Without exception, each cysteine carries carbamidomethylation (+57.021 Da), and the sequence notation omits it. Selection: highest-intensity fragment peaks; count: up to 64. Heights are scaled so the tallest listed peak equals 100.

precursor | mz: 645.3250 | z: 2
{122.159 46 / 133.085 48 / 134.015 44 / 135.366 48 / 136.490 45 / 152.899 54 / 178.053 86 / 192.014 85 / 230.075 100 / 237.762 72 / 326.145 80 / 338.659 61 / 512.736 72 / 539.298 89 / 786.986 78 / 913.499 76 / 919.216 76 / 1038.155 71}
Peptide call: DNFNFLHLNR, probability 0.90
Modified residues: none | Elemental formula: C58H84N18O16 | Calculated monoisotopic mass: 1288.6313 Da | Precursor mass error: +3.2 ppm | Explained intensity: 22% | Source protein: ATPase family AAA domain-containing protein 2 (ATAD2, Q6PL18) | Neutral mass: 1288.635 Da | Residues whose order the peaks leave open: D1-N2, N4-L6, H7-R10
Interpreted peaks: 230.075 [b2], 539.298 [y4], 913.499 [y7]

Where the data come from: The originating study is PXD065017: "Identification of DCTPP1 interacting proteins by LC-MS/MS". The sample is from Homo sapiens. Conditions of this sample: strain: HTR-8/SVneo; material: cell lysate; treatment: anti-HA immunoprecipitation; extract: anti-HA immunoprecipitate, in-gel tryptic digest. The protease used was trypsin. The mass spectrometer used for acquisition was Orbitrap Eclipse. These are deconvoluted peaks, so an ion of higher charge, the precursor included, can appear at its 1+ m/z.